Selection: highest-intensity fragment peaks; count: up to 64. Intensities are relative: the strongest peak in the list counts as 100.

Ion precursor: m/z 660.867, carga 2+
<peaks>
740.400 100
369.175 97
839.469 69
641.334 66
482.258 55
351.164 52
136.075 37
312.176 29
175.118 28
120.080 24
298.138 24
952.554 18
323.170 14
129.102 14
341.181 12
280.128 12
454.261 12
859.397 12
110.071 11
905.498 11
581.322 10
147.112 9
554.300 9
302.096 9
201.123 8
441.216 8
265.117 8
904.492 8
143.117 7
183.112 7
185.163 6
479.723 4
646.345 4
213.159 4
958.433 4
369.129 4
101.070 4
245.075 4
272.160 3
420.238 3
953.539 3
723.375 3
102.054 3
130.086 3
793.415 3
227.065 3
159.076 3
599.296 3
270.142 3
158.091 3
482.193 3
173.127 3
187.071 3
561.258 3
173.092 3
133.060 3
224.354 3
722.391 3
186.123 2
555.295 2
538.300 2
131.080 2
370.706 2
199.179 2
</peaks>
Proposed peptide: [-17.0265]-QVSALVVSLEHR, near certain
Formula: C58H97N17O18; Calculated monoisotopic mass: 1319.7197 Da; Explained intensity: 76%; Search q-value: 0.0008; Protein match: Serine protease K12H4.7 (DDB_G0293014, Q54CF7); Taxon: Dictyostelium discoideum; Measured neutral mass: 1319.719 Da; Order not fixed by the main ion series: Q1-S3
Annotation:
<peaks>
740.400 100 (y(6))
369.175 97 (b(4))
839.469 69 (y(7))
641.334 66 (y(5))
482.258 55 (b(5))
351.164 52 (b(4)-H2O)
136.075 37 (?)
312.176 29 (y(2))
175.118 28 (y(1))
120.080 24 (?)
298.138 24 (b(3))
952.554 18 (y(8))
323.170 14 (?)
129.102 14 (?)
341.181 12 (a(4))
280.128 12 (b(3)-H2O)
454.261 12 (a(5))
859.397 12 (?)
110.071 11 (imm. H)
905.498 11 (?)
581.322 10 (b(6))
147.112 9 (?)
554.300 9 (y(4))
302.096 9 (?)
201.123 8 (int. SL)
441.216 8 (y(3))
265.117 8 (?)
904.492 8 (?)
143.117 7 (?)
183.112 7 (a(2))
185.163 6 (int. LV-CO)
479.723 4 (?)
646.345 4 (?)
213.159 4 (int. LV)
958.433 4 (?)
369.129 4 (?)
101.070 4 (imm. Q)
245.075 4 (?)
272.160 3 (int. SAL)
420.238 3 (y(7)^2)
953.539 3 (?)
723.375 3 (y(6)-NH3)
102.054 3 (imm. E)
130.086 3 (?)
793.415 3 (?)
227.065 3 (?)
159.076 3 (int. SA)
599.296 3 (?)
270.142 3 (a(3))
158.091 3 (y(1)-NH3)
482.193 3 (?)
173.127 3 (int. SL-CO)
187.071 3 (?)
561.258 3 (?)
173.092 3 (?)
133.060 3 (?)
224.354 3 (?)
722.391 3 (y(6)-H2O)
186.123 2 (?)
555.295 2 (?)
538.300 2 (?)
131.080 2 (int. SA-CO)
370.706 2 (y(6)^2)
199.179 2 (?)
</peaks>

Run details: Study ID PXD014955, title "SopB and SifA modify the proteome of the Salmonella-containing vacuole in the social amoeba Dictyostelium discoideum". Species listed for the study: Dictyostelium discoideum and Salmonella enterica subsp. enterica serovar Typhimurium str. 14028S. Recorded for this sample: fraction: gel slice 5. The proteins underwent trypsin digestion. Mass spectrometer Q Exactive, fragmentation HCD.